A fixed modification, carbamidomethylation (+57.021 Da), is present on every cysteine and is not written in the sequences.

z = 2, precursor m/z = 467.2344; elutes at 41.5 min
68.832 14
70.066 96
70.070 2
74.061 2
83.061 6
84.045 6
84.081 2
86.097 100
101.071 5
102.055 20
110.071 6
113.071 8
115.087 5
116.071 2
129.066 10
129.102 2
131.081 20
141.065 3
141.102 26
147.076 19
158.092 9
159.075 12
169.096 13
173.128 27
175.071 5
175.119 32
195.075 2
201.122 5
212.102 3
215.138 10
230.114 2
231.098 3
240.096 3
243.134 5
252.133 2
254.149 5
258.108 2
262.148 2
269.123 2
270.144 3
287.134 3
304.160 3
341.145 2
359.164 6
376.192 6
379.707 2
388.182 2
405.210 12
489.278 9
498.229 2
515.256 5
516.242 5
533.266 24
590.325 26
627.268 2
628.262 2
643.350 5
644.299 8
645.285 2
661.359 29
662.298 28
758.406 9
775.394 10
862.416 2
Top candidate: ASLEQTER (confident)
Mods: none
Elemental formula: C37H64N12O16
Monoisotopic mass: 932.4563 Da
Explained intensity: 54%
Cleavages seen: 7 of 7
Source protein: Myosin-4 (Myh4, Q5SX39)
Species: Mus musculus
Neutral mass: 932.454 Da
Order not fixed by the main ion series: none
Assigned peaks: 175.119 y1 | 304.160 y2 | 405.210 y3 | 533.266 y4 | 662.298 y5 | 775.394 y6 | 862.416 y7 | 159.075 b2 | 158.092 y1-NH3 | 287.134 y2-NH3 | 388.182 y3-NH3 | 515.256 y4-H2O | 516.242 y4-NH3 | 644.299 y5-H2O | 645.285 y5-NH3 | 141.065 b2-H2O | 254.149 b3-H2O | 131.081 a2 | 173.128 internal SL-CO | 201.122 internal SL | 212.102 internal QT-H2O | 215.138 internal LE-CO | 230.114 internal QT | 231.098 internal TE | 240.096 internal EQ-H2O | 243.134 internal LE | 258.108 internal EQ | 74.061 immonium T | 84.045 immonium E-H2O | 86.097 immonium L/I | 101.071 immonium Q | 102.055 immonium E

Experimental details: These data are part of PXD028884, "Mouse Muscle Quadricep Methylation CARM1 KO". Taxonomy: Mus musculus. Recorded for this sample: material: quadriceps muscle; genotype: CARM1 muscle knockout; extract: monomethyl arginine immunoaffinity enrichment. enzyme=trypsin. The fragmentation method was HCD, and the measurements were made on Q Exactive HF.